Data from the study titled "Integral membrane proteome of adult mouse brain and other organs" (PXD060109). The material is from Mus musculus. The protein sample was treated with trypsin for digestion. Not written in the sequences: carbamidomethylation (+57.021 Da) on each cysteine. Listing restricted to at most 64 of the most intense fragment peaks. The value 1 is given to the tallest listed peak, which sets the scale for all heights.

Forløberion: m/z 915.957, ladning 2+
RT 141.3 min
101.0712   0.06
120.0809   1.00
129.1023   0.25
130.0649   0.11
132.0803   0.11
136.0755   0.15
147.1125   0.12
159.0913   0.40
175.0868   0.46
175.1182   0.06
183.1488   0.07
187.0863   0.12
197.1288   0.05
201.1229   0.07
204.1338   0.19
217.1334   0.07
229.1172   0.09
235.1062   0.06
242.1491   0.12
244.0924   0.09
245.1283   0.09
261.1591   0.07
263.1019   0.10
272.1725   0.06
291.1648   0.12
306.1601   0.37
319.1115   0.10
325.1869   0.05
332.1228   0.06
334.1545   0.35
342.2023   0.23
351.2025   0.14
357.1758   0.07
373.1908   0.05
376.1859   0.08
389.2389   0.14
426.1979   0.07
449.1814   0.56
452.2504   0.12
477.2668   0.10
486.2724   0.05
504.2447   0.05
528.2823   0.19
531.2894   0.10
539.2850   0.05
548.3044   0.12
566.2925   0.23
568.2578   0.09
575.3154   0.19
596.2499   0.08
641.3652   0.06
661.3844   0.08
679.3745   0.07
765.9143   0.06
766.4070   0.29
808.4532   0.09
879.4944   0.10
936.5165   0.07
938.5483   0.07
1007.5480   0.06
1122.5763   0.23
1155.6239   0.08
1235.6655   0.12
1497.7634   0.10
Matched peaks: [(147.1125, "y1"), (204.1338, "y2"), (351.2025, "y3"), (452.2504, "y4"), (566.2925, "y5"), (679.3745, "y6"), (766.4070, "y7"), (879.4944, "y8"), (1007.5480, "y9"), (1122.5763, "y10"), (1235.6655, "y11"), (1497.7634, "y13"), (334.1545, "b2"), (449.1814, "b3"), (596.2499, "b4"), (129.1023, "y1-H2O"), (306.1601, "a2"), (568.2578, "a4"), (201.1229, "LS internal"), (229.1172, "ID internal"), (235.1062, "DF-CO internal"), (242.1491, "QL internal"), (244.0924, "DQ internal"), (261.1591, "FI internal"), (263.1019, "DF internal"), (357.1758, "IDQ internal"), (376.1859, "DFI internal"), (504.2447, "FIDQ internal"), (101.0712, "imm. Q"), (120.0809, "imm. F"), (159.0913, "imm. W")]
Matches:
- FWDFIDQLSINTFGK: 99%
Calculated monoisotopic mass: 1829.8988 Da | Matched intensity: 62% | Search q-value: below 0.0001 | Protein match: Disintegrin and metalloproteinase domain-containing protein 17 (Adam17, Q9Z0F8) | Residues: 652-666 | Measured neutral mass: 1829.899 Da | Order not shown by the fragments: F1-W2